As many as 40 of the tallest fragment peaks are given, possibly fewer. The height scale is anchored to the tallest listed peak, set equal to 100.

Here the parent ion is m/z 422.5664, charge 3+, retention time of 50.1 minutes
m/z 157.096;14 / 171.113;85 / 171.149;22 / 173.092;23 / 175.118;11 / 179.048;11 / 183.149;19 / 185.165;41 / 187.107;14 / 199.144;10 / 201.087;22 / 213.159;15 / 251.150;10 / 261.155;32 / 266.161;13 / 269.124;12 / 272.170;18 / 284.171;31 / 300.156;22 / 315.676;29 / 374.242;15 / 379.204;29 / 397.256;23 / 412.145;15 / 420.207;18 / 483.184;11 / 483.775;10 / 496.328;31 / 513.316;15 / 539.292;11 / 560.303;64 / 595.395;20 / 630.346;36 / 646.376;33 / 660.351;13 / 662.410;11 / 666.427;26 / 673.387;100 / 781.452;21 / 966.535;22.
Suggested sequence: VAEGGAN(+0.98)AVVLHK (confident)
PTMs: deamidation on N7 | Molecular formula: C55H92N16O18 | Calculated monoisotopic mass: 1264.6776 Da | Precursor error: -0.1 ppm | Protein's organism: Aquifex aeolicus | Residues whose order the peaks leave open: V1-A2, G4-A6
Fragment ions: 284.171 (y2+ +HK) | 397.256 (y3+ +L) | 496.328 (y4+ +V) | 595.395 (y5+ +V) | 666.427 (y6+ +A) | 781.452 (y7+ +N(+0.98)) | 966.535 (y10+ +GGA) | 483.775 (y10++) | 171.113 (b2+ +VA) | 300.156 (b3+ +E) | 560.303 (b12++) | 266.161 (y2-H2O+) | 539.292 (y11-H2O++)

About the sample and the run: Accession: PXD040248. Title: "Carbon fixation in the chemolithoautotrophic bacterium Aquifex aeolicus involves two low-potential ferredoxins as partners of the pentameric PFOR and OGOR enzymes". The sample under study is from Aquifex aeolicus. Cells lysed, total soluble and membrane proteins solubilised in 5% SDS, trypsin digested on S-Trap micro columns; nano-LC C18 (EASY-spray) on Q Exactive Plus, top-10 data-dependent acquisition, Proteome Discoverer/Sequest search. Recorded for this sample: strain: VF5; material: cells; medium: SME mineral medium with thiosulfate under H2/CO2; time: late exponential phase; extract: total protein extract (5% SDS), S-Trap digestion. Enzyme: trypsin. Dissociation method: HCD.